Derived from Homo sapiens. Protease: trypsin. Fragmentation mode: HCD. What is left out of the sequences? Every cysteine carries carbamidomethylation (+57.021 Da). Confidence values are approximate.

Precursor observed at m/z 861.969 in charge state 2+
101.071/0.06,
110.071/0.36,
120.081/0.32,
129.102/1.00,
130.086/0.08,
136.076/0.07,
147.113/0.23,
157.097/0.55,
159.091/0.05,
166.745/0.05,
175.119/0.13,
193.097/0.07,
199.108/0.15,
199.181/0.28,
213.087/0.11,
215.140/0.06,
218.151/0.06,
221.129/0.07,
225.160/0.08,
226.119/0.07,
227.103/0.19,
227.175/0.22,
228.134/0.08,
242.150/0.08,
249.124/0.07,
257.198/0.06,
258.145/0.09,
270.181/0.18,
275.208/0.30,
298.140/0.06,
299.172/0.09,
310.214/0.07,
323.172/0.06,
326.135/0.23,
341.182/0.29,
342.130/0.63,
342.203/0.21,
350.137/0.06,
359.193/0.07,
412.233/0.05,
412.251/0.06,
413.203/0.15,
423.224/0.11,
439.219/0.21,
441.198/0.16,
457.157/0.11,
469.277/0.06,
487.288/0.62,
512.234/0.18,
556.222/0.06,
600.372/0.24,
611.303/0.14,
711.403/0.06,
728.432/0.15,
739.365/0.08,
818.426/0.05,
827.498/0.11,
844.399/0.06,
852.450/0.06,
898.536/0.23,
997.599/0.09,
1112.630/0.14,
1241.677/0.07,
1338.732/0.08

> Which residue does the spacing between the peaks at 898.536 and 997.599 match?
Gap 99.063: valine (V), residue mass 99.068.

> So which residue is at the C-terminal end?
K, that is, lysine.

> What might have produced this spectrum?
(carb)-LLDPEDVAVQLPDKK, 99%

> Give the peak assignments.
ion	m/z
immonium Q	101.071
a1	129.102
y1-NH3	130.086
y1	147.113
b1	157.097
PE-CO internal	199.108
DP internal	213.087
PE internal	227.103
VQ internal	228.134
QL internal	242.150
y2-H2O	257.198
b2	270.181
y2	275.208
AVQ internal	299.172
PDK internal	341.182
DPE internal	342.130
PEDV internal	441.198
DPED internal	457.157
y4-H2O	469.277
y4	487.288
PEDVA internal	512.234
y5	600.372
b5	611.303
y6-NH3	711.403
y6	728.432
y7	827.498
y8	898.536
y9	997.599
y10	1112.630
y11	1241.677
y12	1338.732

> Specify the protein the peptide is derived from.
Utrophin (UTRN, P46939), residues 227 to 241.

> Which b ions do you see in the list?
b1, b2 and b5.

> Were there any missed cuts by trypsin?
The chain stayed uncut after K14, which makes 1.

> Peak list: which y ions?
y1, y2, y4, y5, y6, y7, y8, y9, y10, y11 and y12.